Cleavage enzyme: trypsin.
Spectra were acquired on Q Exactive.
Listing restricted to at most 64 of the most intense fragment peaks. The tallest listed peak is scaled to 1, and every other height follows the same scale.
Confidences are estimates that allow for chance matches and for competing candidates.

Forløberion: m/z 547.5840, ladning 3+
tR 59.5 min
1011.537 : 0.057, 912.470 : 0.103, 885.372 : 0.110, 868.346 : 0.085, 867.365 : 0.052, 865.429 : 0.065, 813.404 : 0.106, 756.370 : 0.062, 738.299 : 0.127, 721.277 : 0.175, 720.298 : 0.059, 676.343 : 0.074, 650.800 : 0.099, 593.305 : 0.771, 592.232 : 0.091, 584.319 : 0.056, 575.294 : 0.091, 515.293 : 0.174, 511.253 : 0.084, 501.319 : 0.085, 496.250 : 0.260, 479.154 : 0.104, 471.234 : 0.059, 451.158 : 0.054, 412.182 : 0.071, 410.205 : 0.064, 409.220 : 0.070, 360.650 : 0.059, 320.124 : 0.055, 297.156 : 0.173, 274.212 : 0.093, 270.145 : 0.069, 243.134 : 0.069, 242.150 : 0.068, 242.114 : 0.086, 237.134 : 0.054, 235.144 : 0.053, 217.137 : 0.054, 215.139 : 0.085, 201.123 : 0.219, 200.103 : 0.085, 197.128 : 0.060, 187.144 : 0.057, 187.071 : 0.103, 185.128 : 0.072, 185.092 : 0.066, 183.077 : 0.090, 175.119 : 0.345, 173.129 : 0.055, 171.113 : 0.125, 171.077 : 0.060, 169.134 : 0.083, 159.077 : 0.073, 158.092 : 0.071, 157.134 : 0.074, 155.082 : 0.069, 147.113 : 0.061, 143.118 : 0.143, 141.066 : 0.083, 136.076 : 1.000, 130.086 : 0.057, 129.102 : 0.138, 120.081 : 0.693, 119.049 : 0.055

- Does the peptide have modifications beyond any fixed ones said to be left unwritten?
  No.

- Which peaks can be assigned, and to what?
    175.119 y1
  409.220 y3
  496.250 y4
  593.305 y5
  297.156 y5²⁺
  756.370 y6
  738.299 b6
  885.372 b7
  158.092 y1-NH3
  575.294 y5-H2O
  479.154 b4-NH3
  592.232 b5-NH3
  720.298 b6-H2O
  721.277 b6-NH3
  360.650 b6-H2O²⁺
  867.365 b7-H2O
  868.346 b7-NH3
  185.092 int(PS)
  215.139 int(LE-CO)
  243.134 int(LE)
  120.081 imm F
  136.076 imm Y

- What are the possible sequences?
  QDDHLEFYPSFSR
Reliability: 0.99
Another precursor seems to contribute: AQFDGLVVHC[Carbamidomethyl]EVLR (3+), giving b2 200.103, y5 676.343, y6 813.404, y7 912.470, y8 1011.537